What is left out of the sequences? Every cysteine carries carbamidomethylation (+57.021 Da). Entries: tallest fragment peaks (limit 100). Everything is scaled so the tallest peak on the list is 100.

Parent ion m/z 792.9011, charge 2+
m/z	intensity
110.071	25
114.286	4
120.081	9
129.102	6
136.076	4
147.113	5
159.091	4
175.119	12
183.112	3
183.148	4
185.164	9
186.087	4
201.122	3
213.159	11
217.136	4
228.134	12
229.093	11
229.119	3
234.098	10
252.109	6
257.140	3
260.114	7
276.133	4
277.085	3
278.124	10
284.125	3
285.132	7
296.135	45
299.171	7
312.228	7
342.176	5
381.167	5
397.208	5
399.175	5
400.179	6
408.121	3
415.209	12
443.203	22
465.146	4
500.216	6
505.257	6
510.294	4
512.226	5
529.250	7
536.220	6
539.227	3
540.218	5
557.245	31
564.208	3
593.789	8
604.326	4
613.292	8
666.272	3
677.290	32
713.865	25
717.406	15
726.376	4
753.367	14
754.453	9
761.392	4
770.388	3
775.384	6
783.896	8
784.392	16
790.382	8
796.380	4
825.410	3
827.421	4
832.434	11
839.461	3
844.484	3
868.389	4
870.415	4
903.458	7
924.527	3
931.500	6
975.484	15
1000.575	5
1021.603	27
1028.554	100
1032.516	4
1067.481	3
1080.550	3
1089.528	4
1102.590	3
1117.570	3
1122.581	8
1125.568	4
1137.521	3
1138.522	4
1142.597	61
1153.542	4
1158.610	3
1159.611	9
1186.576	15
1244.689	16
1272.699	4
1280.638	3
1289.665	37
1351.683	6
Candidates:
1) GTHFNPVDLVCAVR	0.99
Modifications: only the fixed ones
Elemental formula: C69H109N21O20S
Calculated monoisotopic mass: 1583.7878 Da
Precursor error: -0.1 ppm
Matched intensity: 55%
Bonds covered: 10 of 13
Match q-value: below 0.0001
Precursor neutral mass: 1583.788 Da
Stretches of unproven order: G1-T2, C11-V13
Marked peaks:
- immonium H, 110.07
- immonium F, 120.08
- y1, 175.12
- int(LV-CO), 185.16
- int(LV), 213.16
- int(HF-CO), 257.14
- b3-H2O, 278.12
- int(HF), 285.13
- b3, 296.14
- int(HFN), 399.18
- a4, 415.21
- b4, 443.20
- y4, 505.26
- a5, 529.25
- b5-NH3, 540.22
- b5, 557.25
- y5, 604.33
- y12(2+), 713.87
- y6, 717.41
- b7, 753.37
- p-H2O(2+), 783.90
- p-NH3(2+), 784.39
- y7, 832.43
- b8, 868.39
- y8, 931.50
- y9, 1028.55
- b10, 1080.55
- y10-NH3, 1125.57
- y10, 1142.60
- y11, 1289.67
Another precursor seems to contribute: LDGNPGELIPEEM(+15.99)R (2+), giving b2 229.12, b4 400.18, y5 677.29, b8 796.38, y7 903.46, y9 1089.53, y10 1186.58

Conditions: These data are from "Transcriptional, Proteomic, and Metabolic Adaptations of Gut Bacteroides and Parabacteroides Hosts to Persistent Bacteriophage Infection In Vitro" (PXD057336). Protein cleavage by trypsin. Acquisition details: instrument Orbitrap Exploris 480, fragmentation HCD.